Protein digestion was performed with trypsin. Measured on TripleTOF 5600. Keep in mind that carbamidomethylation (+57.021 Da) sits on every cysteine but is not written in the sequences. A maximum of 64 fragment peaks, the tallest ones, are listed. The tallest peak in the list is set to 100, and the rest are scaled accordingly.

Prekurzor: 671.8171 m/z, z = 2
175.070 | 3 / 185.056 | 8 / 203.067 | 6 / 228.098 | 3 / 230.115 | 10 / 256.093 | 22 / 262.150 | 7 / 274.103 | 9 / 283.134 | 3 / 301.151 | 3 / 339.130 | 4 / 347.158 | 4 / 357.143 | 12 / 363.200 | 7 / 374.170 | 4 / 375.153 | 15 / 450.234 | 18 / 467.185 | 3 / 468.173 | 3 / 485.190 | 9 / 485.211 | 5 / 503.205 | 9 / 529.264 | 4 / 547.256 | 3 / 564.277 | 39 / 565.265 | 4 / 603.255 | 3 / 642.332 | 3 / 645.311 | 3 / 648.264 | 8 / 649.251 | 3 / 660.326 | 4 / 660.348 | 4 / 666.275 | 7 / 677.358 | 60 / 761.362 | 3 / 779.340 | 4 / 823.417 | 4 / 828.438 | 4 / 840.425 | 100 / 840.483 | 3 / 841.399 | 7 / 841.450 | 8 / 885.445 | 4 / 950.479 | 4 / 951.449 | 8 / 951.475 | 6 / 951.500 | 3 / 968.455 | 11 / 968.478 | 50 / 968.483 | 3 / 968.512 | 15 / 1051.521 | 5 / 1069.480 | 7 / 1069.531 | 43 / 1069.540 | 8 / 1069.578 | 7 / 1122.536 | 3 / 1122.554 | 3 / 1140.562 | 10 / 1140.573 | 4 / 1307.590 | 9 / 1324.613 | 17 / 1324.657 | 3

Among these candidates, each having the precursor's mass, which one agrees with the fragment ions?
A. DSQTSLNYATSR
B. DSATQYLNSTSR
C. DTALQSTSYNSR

DSATQYLNSTSR, candidate B.

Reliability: 99%
Assignments:
y(7): 840.425
y(6): 677.358
y(8): 968.478
y(9): 1069.531
y(5): 564.277
b(3)-H2O: 256.093
y(4): 450.234
b(4): 375.153
b(4)-H2O: 357.143
int TQ: 230.115
y(10): 1140.562
b(5): 503.205
b(3): 274.103
b(2)-H2O: 185.056
b(6)-H2O: 648.264
y(8)-NH3: 951.449
y(2): 262.150
y(3): 363.200
b(6): 666.275
b(2): 203.067
y(9)-H2O: 1051.521
y(8)-H2O: 950.479
y(6)-NH3: 660.326
a(4): 347.158
y(5)-NH3: 547.256
y(10)-H2O: 1122.554
b(6)-NH3: 649.251
a(2): 175.070
int ATQ: 301.151